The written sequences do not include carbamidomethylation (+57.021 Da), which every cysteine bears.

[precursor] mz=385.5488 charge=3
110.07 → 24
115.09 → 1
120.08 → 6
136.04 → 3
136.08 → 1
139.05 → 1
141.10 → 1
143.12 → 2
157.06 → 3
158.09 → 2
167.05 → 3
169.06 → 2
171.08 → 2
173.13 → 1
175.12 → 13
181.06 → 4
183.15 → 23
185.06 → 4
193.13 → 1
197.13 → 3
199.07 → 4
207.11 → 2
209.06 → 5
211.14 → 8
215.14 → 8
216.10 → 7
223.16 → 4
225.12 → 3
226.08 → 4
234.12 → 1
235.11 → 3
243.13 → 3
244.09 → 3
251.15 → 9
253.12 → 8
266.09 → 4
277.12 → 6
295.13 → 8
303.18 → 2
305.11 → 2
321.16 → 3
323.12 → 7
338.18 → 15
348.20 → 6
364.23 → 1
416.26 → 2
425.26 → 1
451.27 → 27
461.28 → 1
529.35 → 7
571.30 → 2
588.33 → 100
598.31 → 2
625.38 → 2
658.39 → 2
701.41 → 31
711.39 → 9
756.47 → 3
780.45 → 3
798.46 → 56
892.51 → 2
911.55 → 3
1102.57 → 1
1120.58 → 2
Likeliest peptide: NELPLHIYR
Match confidence: 99%
Precursor mass error: +0.2 ppm | Matched intensity: 74% | Cleavages seen: 7 of 8 | Measured neutral mass: 1153.625 Da | Order not fixed by the main ion series: N1-E2
Peak assignments: 110.07 -> imm. H; 136.08 -> imm. Y; 158.09 -> y1-NH3+; 175.12 -> y1+; 183.15 -> LP-CO internal; 211.14 -> LP internal; 215.14 -> EL-CO internal; 216.10 -> a2+; 223.16 -> LH-CO internal; 225.12 -> EL-H2O internal; 226.08 -> b2-H2O+; 243.13 -> EL internal; 244.09 -> b2+; 251.15 -> LH internal; 321.16 -> y2-NH3+; 338.18 -> y2+; 348.20 -> PLH internal; 364.23 -> LHI internal; 451.27 -> y3+; 461.28 -> LPLH internal; 571.30 -> y4-NH3+; 588.33 -> y4+; 701.41 -> y5+; 798.46 -> y6+; 911.55 -> y7+

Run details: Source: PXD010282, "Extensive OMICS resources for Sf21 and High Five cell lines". Species in the dataset: Spodoptera frugiperda and Trichoplusia ni. The sample: strain: Sf21; material: cells; extract: tryptic peptides, high pH reversed-phase prefractionated; method: MaxQuant Andromeda peak list, HCD FTMS. Digest: trypsin. Fragment m/z values are singly charged equivalents where a charge could be assigned, and as recorded otherwise.